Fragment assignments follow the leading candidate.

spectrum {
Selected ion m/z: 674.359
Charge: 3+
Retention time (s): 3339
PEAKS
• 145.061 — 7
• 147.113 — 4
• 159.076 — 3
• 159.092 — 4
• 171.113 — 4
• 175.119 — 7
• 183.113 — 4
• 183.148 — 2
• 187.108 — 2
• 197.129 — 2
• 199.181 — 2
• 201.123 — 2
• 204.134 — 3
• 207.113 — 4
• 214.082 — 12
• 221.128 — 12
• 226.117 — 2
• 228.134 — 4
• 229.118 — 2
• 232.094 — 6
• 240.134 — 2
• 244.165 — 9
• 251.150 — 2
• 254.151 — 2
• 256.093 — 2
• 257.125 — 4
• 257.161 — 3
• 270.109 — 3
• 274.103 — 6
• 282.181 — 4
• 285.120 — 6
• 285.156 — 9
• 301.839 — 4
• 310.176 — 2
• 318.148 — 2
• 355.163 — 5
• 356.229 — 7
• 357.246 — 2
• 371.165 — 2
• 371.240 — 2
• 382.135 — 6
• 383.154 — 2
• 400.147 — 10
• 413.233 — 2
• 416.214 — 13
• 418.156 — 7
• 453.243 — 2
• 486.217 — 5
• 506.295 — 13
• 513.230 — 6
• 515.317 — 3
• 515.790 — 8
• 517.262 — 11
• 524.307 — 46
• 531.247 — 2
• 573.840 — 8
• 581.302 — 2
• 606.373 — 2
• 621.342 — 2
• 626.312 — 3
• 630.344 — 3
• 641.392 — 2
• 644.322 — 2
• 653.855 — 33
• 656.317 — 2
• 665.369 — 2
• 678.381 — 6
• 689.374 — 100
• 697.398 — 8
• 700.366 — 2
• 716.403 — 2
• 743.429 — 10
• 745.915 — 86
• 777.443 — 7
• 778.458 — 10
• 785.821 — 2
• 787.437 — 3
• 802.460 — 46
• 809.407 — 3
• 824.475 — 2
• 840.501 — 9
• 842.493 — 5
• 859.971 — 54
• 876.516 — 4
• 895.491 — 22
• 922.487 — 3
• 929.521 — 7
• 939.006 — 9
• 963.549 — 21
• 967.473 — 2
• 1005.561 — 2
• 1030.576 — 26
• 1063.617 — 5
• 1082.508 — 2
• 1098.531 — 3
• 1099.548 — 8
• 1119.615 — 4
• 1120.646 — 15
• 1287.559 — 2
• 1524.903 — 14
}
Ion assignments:
* 175.119 = y1 +R
* 697.398 = y6
* 524.307 = y9^2 +PPR
* 573.840 = y10^2 +V
* 653.855 = y11^2 +C(+57.02)
* 689.374 = y12^2 +A
* 745.915 = y13^2 +L
* 802.460 = y14^2 +L
* 859.971 = y15^2 +D
* 895.491 = y16^2 +A
* 939.006 = y17^2 +S
* 145.061 = b2 +SG
* 232.094 = b3 +S
* 418.156 = b5 +AD
* 644.322 = b7 +LL
* 1030.576 = y9-NH3
* 515.790 = y9-NH3^2
* 214.082 = b3-H2O
* 285.120 = b4-H2O
* 400.147 = b5-H2O
* 513.230 = b6-H2O
* 626.312 = b7-H2O
* 159.076 = internal SA
* 183.113 = internal IS-H2O
* 197.129 = internal VP
* 201.123 = internal IS
* 226.117 = internal PQ
* 229.118 = internal DL
* 256.093 = internal SAD-H2O
* 274.103 = internal SAD
Suggested sequence: SGSADLLAC(+57.02)VPPRPPQISR - 99%
Modifications: carbamidomethylation on C9; Formula: C86H145N27O27S; Intensity explained: 62%; Bonds covered: 11 of 18; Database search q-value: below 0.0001; Protein: Anthranilate phosphoribosyltransferase (SMACR_07336, A0A8S8ZID3); Residues: 160-178; Species: Sordaria macrospora; Observed mass: 2020.055 Da

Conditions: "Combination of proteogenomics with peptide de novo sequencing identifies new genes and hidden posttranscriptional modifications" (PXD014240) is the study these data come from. The specimen is from Sordaria macrospora. Experimental condition: strain: R19027 (wild type); genotype: wild type; genome: PRJNA391581; material: mycelium; time: 7 days; medium: BMM liquid medium; method: trypsin digestion, pH 8. Enzyme: trypsin.